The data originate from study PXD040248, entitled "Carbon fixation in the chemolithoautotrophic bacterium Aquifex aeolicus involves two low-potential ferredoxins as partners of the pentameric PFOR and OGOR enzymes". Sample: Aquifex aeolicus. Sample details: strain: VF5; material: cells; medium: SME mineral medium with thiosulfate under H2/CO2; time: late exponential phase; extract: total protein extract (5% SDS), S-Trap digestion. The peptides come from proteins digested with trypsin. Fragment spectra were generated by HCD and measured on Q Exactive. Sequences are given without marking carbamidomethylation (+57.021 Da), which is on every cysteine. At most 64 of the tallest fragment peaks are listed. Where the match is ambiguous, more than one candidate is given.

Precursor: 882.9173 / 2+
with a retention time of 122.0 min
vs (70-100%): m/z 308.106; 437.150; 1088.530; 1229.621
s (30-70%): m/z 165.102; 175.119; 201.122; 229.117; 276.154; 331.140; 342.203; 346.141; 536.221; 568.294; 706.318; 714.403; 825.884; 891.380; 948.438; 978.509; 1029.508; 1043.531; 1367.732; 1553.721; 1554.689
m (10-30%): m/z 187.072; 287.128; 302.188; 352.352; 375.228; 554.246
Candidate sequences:
1. FCEVWNNTPELVEK (99%)
Molecular formula: C79H117N19O25S | Bonds covered: 7 of 13 | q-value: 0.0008 | Protein: SCP2 domain-containing protein (aq_026, O66445) | Species: Aquifex aeolicus | Observed mass: 1763.820 Da | Specificity: one end was not made by the enzyme
Peak annotations: y2 276.154, b2 308.106, internal ELV 342.203, y3 375.228, b3 437.150, b4 536.221, y6 714.403, y9 1043.531, y10 1229.621